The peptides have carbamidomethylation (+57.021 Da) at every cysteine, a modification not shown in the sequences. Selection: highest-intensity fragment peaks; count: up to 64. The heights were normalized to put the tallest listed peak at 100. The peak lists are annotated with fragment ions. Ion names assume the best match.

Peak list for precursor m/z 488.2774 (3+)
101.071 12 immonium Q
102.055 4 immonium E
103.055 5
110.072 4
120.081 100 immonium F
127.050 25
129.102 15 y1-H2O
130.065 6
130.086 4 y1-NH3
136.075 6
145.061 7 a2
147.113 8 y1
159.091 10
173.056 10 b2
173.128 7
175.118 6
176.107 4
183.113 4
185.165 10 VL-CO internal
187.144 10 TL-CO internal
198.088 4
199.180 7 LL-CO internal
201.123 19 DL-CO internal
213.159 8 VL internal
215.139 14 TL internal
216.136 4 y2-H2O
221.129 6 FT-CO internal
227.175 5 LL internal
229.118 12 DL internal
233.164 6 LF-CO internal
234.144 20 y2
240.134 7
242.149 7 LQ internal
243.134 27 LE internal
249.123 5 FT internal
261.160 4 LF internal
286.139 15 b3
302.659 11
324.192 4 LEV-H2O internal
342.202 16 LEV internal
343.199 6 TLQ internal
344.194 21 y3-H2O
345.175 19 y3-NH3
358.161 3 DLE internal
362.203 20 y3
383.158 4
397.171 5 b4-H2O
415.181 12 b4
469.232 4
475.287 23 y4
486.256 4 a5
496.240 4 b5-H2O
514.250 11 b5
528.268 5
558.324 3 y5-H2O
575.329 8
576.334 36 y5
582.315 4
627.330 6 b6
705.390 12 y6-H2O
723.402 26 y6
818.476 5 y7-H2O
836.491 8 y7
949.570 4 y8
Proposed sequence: GDLEVLLFTLQSK
ID confidence: 99%
Could also be: n/a
Modifications: none
Calculated monoisotopic mass: 1461.8079 Da
Precursor error: +1.7 ppm
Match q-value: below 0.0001
Source protein: Spectrin beta chain (EmuJ_000849000, A0A068YF82)
Protein positions: 346-358

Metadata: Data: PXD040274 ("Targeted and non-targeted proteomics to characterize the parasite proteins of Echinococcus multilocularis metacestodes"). The sample analysed here came from Echinococcus multilocularis. Vesicle tissue lysed in 8 M urea, reduced, alkylated, short SDS-PAGE, lane cut into five slices, in-gel trypsin digestion; nanoLC C18 40-min gradient on Q Exactive, data-dependent top-10 label-free acquisition. Sample conditions: material: metacestode vesicle tissue; method: nanoLC C18, Q Exactive, data-dependent label-free. The enzyme used for digestion was trypsin. Dissociation method: HCD.